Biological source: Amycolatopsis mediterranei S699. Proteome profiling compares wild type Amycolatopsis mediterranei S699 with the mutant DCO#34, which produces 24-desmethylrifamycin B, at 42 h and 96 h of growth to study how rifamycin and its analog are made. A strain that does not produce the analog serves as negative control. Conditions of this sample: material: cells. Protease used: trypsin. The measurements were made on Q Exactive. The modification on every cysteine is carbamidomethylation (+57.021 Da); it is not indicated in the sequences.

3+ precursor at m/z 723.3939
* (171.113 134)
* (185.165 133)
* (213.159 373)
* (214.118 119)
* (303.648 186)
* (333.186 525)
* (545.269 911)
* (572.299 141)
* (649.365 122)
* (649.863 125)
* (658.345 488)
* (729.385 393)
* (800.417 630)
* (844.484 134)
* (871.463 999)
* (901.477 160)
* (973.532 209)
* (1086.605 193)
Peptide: VASGASVSQLIANVAAALPDGTR (0.90)
Formula: C92H158N28O32
Calculated monoisotopic mass: 2167.1597 Da
Explained intensity: 73%
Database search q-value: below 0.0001
From protein: Aminotransferase class V (RAM_32530, A0A9R0UBF3)
Taxon: Amycolatopsis mediterranei
Neutral mass: 2167.160 Da
Order not fixed by the main ion series: V1-A2, S3-V7, S8-V14, P19-D20, G21-R23
Peak assignments: 171.113 b2, 214.118 internal NV, 333.186 y3, 545.269 y5, 572.299 b7, 658.345 y6, 729.385 y7, 800.417 y8, 871.463 y9